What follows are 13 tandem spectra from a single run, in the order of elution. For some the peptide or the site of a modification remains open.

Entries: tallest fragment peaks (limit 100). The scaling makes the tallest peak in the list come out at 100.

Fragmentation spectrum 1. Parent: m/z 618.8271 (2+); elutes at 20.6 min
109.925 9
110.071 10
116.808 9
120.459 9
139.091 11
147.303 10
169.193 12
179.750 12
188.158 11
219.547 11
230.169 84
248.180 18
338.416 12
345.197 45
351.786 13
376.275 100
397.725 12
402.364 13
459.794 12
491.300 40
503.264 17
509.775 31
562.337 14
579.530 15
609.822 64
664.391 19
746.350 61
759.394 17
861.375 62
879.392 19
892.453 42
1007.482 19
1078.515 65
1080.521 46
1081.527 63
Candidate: [TMT6plex]-DGTGADDK[TMT6plex]
Match confidence: 0.40
Peak annotations: y1 at 376.275 | y2 at 491.300 | y7 at 892.453 | b1 at 345.197 | b3 at 503.264 | b6 at 746.350 | b7 at 861.375 | prec-H2O^2+ at 609.822 | intact tag at 230.169

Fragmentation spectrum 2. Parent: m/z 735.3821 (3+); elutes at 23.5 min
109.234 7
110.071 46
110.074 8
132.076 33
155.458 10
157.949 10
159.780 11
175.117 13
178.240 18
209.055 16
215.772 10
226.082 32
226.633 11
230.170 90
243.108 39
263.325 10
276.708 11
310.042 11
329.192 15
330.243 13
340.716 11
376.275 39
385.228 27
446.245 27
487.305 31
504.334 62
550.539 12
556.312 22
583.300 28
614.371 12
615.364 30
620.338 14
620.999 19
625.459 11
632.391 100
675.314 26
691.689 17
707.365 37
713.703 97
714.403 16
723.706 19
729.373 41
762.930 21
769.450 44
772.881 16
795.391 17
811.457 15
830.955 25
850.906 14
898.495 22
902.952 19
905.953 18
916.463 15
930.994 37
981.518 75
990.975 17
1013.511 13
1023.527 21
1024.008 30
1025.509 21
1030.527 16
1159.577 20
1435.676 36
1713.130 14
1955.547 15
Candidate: no peptide assigned

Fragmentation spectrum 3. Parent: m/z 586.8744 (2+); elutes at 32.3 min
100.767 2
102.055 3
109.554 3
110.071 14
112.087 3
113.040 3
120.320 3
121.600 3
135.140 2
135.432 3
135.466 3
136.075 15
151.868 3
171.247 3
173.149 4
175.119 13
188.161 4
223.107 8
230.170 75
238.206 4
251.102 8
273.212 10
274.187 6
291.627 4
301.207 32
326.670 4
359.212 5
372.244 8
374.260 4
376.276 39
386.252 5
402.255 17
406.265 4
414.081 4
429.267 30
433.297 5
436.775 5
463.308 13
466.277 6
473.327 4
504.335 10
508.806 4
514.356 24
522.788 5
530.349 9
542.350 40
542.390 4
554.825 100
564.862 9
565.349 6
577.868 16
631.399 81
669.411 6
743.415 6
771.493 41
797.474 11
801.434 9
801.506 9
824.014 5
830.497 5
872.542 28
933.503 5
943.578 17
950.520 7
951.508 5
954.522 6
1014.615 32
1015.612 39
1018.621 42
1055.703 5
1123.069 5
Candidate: [TMT6plex]-AAGIPASK[TMT6plex]
Match confidence: 0.70
Peak annotations: y1 at 376.276 | y2 at 463.308 | y4 at 631.399 | y6 at 801.506 | y7 at 872.542 | y7^2+ at 436.775 | b1 at 301.207 | b2 at 372.244 | b3 at 429.267 | b4 at 542.350 | b7 at 797.474 | a1 at 273.212 | a4 at 514.356 | prec-H2O^2+ at 577.868 | intact tag at 230.170

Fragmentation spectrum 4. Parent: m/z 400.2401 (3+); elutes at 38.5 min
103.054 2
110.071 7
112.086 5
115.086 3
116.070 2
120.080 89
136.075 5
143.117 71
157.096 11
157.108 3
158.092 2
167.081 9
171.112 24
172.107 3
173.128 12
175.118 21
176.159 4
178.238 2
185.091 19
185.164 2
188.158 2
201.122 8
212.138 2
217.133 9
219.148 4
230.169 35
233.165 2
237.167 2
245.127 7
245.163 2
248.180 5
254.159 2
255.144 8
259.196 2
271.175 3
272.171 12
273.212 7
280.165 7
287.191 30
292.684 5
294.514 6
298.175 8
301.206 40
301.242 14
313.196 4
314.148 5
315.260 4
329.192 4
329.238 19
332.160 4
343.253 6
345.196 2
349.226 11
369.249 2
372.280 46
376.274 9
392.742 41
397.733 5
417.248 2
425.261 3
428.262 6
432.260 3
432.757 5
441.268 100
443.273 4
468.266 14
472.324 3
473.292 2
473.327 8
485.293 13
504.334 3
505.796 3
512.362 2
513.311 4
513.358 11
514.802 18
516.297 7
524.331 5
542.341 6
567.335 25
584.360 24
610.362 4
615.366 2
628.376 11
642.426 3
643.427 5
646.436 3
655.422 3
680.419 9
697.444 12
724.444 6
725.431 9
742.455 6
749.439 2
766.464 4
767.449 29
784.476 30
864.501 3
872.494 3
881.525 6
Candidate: unassigned

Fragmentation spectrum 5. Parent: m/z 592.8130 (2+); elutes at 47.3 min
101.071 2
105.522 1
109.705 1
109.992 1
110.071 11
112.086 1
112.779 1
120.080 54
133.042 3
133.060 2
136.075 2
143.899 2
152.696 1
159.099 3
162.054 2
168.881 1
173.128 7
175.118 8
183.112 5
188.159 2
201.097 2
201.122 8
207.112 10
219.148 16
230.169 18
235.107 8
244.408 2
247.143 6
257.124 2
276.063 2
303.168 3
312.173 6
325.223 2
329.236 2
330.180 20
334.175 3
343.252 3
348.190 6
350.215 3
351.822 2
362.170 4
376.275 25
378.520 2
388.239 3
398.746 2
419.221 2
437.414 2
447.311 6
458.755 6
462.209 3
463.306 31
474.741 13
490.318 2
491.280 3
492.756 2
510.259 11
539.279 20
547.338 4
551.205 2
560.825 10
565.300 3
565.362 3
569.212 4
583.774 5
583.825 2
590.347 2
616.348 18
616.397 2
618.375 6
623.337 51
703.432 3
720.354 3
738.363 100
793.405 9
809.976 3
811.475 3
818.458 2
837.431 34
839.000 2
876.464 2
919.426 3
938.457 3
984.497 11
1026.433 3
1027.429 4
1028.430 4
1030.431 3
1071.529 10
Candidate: no confident match

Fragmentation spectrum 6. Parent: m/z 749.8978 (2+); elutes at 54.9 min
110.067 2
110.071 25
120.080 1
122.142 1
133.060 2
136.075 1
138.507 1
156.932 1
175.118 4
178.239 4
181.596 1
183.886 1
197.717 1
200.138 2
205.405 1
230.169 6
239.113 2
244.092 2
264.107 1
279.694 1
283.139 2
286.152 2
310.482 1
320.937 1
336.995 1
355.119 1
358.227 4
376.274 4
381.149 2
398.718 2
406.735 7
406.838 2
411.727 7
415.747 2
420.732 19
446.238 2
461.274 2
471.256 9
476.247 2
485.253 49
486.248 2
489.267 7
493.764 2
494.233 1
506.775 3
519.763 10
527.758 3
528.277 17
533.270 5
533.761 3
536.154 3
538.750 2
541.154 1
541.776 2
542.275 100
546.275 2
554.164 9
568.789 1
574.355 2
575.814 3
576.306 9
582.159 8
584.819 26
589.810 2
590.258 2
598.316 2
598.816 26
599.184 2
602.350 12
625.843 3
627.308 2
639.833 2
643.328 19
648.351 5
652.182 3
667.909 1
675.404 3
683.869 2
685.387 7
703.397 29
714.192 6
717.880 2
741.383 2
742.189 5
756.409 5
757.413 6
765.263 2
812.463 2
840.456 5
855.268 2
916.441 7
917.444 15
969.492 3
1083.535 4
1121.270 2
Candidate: unidentified

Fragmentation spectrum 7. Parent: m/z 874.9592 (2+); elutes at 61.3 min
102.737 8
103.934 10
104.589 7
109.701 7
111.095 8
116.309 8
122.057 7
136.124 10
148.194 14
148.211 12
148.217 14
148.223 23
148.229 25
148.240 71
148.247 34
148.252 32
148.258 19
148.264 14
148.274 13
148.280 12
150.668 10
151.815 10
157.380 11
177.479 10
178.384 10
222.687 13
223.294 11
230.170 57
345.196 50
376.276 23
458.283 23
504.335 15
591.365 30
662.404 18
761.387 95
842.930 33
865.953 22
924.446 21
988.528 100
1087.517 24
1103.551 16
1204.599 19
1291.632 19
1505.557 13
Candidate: none found

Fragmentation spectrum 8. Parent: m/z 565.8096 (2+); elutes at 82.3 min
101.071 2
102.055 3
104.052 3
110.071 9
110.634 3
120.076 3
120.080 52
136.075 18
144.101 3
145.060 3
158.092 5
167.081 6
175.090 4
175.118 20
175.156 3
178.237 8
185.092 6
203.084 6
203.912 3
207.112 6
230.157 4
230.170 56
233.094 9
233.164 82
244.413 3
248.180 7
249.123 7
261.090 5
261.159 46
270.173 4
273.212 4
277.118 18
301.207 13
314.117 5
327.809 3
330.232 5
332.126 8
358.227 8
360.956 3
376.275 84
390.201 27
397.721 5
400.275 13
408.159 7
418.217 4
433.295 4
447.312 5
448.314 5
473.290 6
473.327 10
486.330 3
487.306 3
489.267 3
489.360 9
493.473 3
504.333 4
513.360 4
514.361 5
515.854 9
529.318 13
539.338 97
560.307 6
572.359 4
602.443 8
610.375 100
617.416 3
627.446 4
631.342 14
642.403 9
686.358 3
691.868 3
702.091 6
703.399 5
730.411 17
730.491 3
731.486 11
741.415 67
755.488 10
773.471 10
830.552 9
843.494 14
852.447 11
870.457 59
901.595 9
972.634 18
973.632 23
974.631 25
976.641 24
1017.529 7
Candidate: unassigned

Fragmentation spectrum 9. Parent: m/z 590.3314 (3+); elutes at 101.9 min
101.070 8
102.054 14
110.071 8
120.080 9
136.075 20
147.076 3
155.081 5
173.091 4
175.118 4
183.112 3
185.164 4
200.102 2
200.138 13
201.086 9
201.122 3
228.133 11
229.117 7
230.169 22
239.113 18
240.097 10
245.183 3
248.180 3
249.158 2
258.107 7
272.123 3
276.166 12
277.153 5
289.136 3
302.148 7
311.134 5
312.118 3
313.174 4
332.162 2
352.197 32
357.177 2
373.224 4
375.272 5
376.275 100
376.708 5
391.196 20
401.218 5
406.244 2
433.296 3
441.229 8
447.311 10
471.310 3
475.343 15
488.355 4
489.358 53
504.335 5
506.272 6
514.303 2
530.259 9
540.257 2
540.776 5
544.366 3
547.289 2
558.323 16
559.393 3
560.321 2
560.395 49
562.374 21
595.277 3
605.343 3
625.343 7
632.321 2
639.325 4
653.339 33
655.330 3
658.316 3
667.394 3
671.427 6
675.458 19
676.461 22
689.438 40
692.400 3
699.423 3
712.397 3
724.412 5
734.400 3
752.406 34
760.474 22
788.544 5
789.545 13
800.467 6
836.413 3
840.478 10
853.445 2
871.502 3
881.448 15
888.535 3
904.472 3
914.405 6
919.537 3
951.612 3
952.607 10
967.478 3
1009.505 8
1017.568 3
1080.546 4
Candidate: unknown

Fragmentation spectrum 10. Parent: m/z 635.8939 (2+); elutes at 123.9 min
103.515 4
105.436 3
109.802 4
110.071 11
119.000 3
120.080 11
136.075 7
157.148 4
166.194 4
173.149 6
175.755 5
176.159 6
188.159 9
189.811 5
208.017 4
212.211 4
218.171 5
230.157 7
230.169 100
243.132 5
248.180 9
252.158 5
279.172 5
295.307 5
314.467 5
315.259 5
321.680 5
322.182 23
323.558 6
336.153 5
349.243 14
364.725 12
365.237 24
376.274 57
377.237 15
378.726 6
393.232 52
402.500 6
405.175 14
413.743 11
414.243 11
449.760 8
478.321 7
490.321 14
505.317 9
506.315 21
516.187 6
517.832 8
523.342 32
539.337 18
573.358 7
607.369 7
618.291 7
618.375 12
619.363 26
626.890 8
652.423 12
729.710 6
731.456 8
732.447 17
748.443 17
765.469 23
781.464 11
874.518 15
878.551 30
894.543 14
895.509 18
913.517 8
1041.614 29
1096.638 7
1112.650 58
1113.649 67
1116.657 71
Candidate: unassigned

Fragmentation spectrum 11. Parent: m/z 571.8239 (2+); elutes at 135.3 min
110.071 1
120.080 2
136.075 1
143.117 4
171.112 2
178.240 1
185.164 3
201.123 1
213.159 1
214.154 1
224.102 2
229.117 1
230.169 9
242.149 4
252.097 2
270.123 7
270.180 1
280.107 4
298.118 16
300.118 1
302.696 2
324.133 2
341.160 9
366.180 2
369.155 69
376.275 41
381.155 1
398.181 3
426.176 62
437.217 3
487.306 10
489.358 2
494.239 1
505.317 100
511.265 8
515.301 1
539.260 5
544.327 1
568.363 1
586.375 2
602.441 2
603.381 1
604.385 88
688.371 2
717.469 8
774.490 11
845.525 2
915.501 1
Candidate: no confident match

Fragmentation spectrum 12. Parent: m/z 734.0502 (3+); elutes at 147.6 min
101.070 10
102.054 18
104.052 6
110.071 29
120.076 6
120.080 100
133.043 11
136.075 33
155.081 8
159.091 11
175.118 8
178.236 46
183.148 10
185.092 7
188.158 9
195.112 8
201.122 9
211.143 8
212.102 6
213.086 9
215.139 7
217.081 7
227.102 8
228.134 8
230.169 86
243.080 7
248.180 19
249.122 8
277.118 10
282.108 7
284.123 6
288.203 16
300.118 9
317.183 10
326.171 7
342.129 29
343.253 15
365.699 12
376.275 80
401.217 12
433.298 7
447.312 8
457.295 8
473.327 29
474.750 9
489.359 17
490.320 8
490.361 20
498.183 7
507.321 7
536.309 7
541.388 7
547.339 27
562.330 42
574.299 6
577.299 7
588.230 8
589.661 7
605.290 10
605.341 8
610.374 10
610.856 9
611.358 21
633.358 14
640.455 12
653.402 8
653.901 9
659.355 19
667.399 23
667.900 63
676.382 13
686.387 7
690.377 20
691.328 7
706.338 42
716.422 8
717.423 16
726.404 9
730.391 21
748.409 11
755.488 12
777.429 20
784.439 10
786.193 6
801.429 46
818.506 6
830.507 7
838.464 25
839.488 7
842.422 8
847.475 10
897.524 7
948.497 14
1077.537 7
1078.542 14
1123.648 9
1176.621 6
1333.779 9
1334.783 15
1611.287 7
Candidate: unidentified

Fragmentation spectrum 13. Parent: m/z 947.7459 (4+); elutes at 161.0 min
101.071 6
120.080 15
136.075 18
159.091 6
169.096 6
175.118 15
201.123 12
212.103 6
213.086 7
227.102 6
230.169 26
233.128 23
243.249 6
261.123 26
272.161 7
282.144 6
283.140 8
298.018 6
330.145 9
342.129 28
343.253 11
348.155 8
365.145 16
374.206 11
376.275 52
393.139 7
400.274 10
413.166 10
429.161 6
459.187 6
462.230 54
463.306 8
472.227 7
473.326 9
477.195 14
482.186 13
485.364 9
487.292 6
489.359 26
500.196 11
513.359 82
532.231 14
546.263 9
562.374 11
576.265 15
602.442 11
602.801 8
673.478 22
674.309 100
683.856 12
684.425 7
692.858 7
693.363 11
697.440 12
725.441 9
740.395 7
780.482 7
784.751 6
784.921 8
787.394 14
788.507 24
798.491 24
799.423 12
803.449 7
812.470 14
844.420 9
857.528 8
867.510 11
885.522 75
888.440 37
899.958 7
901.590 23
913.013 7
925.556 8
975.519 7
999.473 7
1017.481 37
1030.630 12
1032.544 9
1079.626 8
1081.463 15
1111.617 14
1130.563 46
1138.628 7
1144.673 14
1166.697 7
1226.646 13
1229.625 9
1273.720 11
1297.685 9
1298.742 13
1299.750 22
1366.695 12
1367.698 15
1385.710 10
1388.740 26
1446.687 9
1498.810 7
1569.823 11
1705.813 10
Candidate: none found

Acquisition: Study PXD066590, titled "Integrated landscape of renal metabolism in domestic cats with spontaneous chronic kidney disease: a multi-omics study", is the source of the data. Derived from Felis catus. Sample conditions: material: kidney cortex. The peptides come from proteins digested with trypsin. What were the spectra measured on? Orbitrap Fusion Lumos.